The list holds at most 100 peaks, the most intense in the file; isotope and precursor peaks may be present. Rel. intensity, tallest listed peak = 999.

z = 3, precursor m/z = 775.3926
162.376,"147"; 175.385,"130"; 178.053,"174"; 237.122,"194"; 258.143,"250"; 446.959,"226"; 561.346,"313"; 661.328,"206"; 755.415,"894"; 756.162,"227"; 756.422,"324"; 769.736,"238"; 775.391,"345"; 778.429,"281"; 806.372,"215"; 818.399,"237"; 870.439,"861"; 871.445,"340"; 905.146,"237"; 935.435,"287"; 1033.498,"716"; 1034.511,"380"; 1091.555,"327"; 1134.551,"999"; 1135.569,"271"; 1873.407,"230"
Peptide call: KYSQGNVSAVGVTYDGHTALTR
Est. probability: 0.90
Competing matches: none
PTMs: none
Chemical formula: C100H158N30O34
Share of listed intensity explained: 59%
Cleavages seen: 6 of 21
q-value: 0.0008
Precursor neutral mass: 2323.156 Da
Order not fixed by the main ion series: K1-G11, G16-H17, T18-R22
Ions assigned: 258.143 internal VSA, 561.346 y5, 755.415 y7, 756.422 y7 isotope, 775.391 prec+++, 870.439 y8, 871.445 y8 isotope, 1033.498 y9, 1091.555 b11, 1134.551 y10

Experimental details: Protease: trypsin. Instrument: Q Exactive; fragmentation: HCD.